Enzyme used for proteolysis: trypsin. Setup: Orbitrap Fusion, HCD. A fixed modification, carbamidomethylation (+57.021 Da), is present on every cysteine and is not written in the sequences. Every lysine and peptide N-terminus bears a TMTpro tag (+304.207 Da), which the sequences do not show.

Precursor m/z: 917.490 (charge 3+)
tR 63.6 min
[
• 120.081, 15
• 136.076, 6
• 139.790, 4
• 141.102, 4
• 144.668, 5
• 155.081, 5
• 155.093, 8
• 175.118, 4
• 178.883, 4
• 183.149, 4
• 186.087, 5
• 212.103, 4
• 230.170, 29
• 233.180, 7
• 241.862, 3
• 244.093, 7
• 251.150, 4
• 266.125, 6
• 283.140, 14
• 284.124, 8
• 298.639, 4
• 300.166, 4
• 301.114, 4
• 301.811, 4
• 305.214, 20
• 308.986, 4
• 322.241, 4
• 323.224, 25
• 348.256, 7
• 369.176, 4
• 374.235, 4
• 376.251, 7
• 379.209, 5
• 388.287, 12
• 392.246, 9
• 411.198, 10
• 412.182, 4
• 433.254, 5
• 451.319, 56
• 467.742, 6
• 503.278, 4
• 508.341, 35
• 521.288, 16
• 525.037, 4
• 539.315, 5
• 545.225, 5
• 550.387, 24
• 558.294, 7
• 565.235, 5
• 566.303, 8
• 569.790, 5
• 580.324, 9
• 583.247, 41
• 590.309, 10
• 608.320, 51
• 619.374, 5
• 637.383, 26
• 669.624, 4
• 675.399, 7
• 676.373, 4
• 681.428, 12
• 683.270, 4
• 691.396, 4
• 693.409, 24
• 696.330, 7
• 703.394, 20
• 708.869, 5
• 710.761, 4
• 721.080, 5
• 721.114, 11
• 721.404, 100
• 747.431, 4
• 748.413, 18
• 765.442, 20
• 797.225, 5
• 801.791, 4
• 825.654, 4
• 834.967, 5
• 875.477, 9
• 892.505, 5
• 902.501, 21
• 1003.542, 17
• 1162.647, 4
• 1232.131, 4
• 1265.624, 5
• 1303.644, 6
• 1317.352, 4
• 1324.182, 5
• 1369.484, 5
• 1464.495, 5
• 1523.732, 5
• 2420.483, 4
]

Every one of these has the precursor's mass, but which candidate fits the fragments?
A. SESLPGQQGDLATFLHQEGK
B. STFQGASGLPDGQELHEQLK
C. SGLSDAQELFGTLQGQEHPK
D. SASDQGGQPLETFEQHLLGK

Answer: A
Matched b and y ions: 13 for A, 2 for B, 2 for C and 3 for D.

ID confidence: 0.99
Interpreted peaks: Imm-F = 120.08, internal-PG = 155.08, internal-GQ = 186.09, internal-LH = 251.15, internal-HQ = 266.13, internal-PGQ = 283.14, internal-QGD = 301.11, intact tag = 305.21, internal-LHQ = 379.21, b1+ = 392.25, internal-PGQQ = 411.20, y1+ = 451.32, b2-H2O+ = 503.28, y2+ = 508.34, b2+ = 521.29, a3+ = 580.32, internal-PGQQGD = 583.25, b3-H2O+ = 590.31, b3+ = 608.32, y3-H2O+ = 619.37, y3+ = 637.38, a4+ = 693.41, b4-H2O+ = 703.39, b4+ = 721.40, y4-H2O+ = 747.43, y4-NH3+ = 748.41, y4+ = 765.44, b6+ = 875.48, y5+ = 902.50, b7+ = 1003.54, y7+ = 1162.65, b10+ = 1303.64